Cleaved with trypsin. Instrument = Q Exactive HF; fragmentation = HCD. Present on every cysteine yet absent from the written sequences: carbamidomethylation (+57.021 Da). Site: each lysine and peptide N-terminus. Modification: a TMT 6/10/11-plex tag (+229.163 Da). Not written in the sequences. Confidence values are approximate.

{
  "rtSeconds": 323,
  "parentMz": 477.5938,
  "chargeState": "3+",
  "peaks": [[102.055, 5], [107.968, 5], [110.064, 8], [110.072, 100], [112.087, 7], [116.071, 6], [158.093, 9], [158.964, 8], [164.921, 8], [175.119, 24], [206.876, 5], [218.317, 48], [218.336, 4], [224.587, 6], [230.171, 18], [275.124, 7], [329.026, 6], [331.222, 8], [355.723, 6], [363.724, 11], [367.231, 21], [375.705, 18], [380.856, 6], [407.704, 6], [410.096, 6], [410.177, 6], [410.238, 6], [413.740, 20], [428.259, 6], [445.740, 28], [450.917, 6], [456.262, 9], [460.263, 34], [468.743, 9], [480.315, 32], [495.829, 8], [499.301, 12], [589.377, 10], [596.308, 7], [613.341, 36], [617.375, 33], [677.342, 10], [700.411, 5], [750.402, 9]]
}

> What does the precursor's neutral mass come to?
Taking the proton mass 1.00728 off the m/z and then multiplying by 3 gives 1429.760 Da.

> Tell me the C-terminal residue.
Arginine (R).

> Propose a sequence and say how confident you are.
HLHHNAGIM[+15.9949]R
Reliability: 0.95

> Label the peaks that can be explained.
  110.072 imm(H)
  112.087 imm(R-NH3)
  158.093 y1-NH3+
  175.119 y1+
  230.171 cleaved tag
  367.231 b1+
  375.705 y7-CH4SO++
  407.704 y7++
  456.262 prec-CH4SO+++
  480.315 b2+
  499.301 y5-CH4SO+
  589.377 a3+
  613.341 y6-CH4SO+
  617.375 b3+
  677.342 y6+
  750.402 y7-CH4SO+

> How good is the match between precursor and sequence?
Calculation gives m/z 477.5927, hence an error of +2.2 ppm.